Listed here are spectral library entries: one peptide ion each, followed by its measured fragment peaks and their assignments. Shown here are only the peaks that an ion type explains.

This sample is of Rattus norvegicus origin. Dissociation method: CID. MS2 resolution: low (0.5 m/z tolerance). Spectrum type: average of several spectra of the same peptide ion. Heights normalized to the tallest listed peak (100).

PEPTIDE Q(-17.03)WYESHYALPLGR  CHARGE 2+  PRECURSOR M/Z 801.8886
m/z=424.4; y=6; ion=y4-H2O / m/z=442.3; y=100; ion=y4 / m/z=443.4; y=14; ion=y4 M+1 / m/z=507.6; y=11; ion=y9^2 / m/z=555.4; y=37; ion=y5 / m/z=556.4; y=7; ion=y5 M+1 / m/z=626.4; y=57; ion=y6 / m/z=627.4; y=14; ion=y6 M+1 / m/z=653.5; y=10; ion=y11^2 / m/z=789.4; y=57; ion=y7
m/z=790.5; y=24; ion=y7 M+1 / m/z=793.0; y=13; ion=prec-H2O^2 / m/z=814.3; y=7; ion=b6 / m/z=815.3; y=4; ion=b6 M+1 / m/z=926.4; y=23; ion=y8 / m/z=927.6; y=10; ion=y8 M+1 / m/z=949.4; y=11; ion=a7 / m/z=977.3; y=39; ion=b7 / m/z=978.3; y=16; ion=b7 M+1 / m/z=1013.6; y=23; ion=y9
m/z=1014.6; y=10; ion=y9 M+1 / m/z=1048.4; y=60; ion=b8 / m/z=1049.4; y=24; ion=b8 M+1 / m/z=1133.5; y=7; ion=a9 / m/z=1142.6; y=5; ion=y10 / m/z=1143.6; y=7; ion=b9-H2O / m/z=1161.4; y=74; ion=b9 / m/z=1162.4; y=37; ion=b9 M+1 / m/z=1371.7; y=4; ion=b11
Probability correct: 99%

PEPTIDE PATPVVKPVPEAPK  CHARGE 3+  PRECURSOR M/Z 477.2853
m/z=169.1; y=14; ion=b2 / m/z=226.2; y=5; ion=y2-H2O / m/z=244.2; y=8; ion=y2 / m/z=270.2; y=16; ion=b3 / m/z=315.2; y=21; ion=y3 / m/z=369.2; y=32; ion=y7^2 / m/z=433.5; y=13; ion=y8^2 / m/z=436.4; y=8; ion=b9-H2O^2 / m/z=466.3; y=13; ion=b5 / m/z=467.3; y=5; ion=b5 M+1
m/z=541.3; y=42; ion=y5 / m/z=542.3; y=9; ion=y5 M+1 / m/z=547.3; y=35; ion=b6-H2O / m/z=548.3; y=9; ion=b6-H2O M+1 / m/z=549.3; y=9; ion=b11-H2O^2 / m/z=565.3; y=33; ion=b6 / m/z=566.3; y=8; ion=b6 M+1 / m/z=581.1; y=84; ion=y11^2 / m/z=622.4; y=13; ion=y6-H2O or y12-H2O^2 / m/z=631.6; y=100; ion=y12^2
m/z=658.1; y=17; ion=y13-H2O^2 / m/z=667.1; y=43; ion=y13^2 / m/z=693.4; y=6; ion=b7 / m/z=737.4; y=82; ion=y7 / m/z=738.5; y=26; ion=y7 M+1
Probability correct: 99%

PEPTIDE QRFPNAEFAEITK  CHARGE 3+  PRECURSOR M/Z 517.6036
m/z=322.2; y=8; ion=b5^2 / m/z=354.9; y=25; ion=y6^2 / m/z=357.7; y=16; ion=b6^2 / m/z=361.3; y=12; ion=y3 / m/z=422.3; y=65; ion=b7^2 / m/z=454.9; y=9; ion=y8^2 / m/z=490.3; y=18; ion=y4 / m/z=491.4; y=7; ion=y4 M+1 / m/z=495.8; y=33; ion=b8^2 / m/z=560.4; y=9; ion=y10^2
m/z=561.3; y=45; ion=y5 / m/z=562.4; y=9; ion=y5 M+1 / m/z=586.9; y=22; ion=b10-H2O^2 / m/z=626.3; y=15; ion=b5-NH3 / m/z=633.8; y=11; ion=y11^2 / m/z=643.3; y=20; ion=b5 / m/z=644.4; y=8; ion=b5 M+1 / m/z=652.5; y=13; ion=b11^2 / m/z=694.0; y=8; ion=b12-H2O^2 / m/z=702.9; y=13; ion=b12^2 or y12-H2O^2
m/z=708.4; y=100; ion=y6 / m/z=709.4; y=31; ion=y6 M+1 / m/z=714.4; y=10; ion=b6 / m/z=837.4; y=20; ion=y7 / m/z=843.4; y=8; ion=b7 / m/z=908.4; y=7; ion=y8
Probability correct: 99%

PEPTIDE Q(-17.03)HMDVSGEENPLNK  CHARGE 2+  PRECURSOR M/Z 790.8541
m/z=249.1; y=9; ion=b2 / m/z=380.2; y=7; ion=b3 / m/z=471.3; y=27; ion=y4 / m/z=495.2; y=53; ion=b4 / m/z=496.3; y=9; ion=b4 M+1 / m/z=566.2; y=27; ion=a5 / m/z=585.3; y=16; ion=y5 / m/z=594.2; y=42; ion=b5 / m/z=595.2; y=9; ion=b5 M+1 / m/z=663.2; y=27; ion=b6-H2O
m/z=681.3; y=8; ion=b6 / m/z=714.4; y=14; ion=y6 / m/z=720.1; y=6; ion=b7-H2O / m/z=843.5; y=7; ion=y7 / m/z=867.3; y=17; ion=b8 / m/z=900.4; y=38; ion=y8 / m/z=901.4; y=13; ion=y8 M+1 / m/z=969.3; y=6; ion=y9-H2O / m/z=970.4; y=7; ion=y9-NH3 / m/z=979.3; y=14; ion=b9-NH3
m/z=987.4; y=100; ion=y9 / m/z=988.4; y=42; ion=y9 M+1 / m/z=996.3; y=19; ion=b9 / m/z=997.3; y=6; ion=b9 M+1 / m/z=1086.5; y=16; ion=y10 / m/z=1087.5; y=6; ion=y10 M+1 / m/z=1110.3; y=40; ion=b10 / m/z=1111.3; y=16; ion=b10 M+1 / m/z=1201.4; y=14; ion=y11 / m/z=1202.5; y=7; ion=y11 M+1
m/z=1320.4; y=14; ion=b12 / m/z=1321.5; y=7; ion=b12 M+1 / m/z=1434.5; y=10; ion=b13 / m/z=1435.5; y=9; ion=b13 M+1
Probability correct: 99%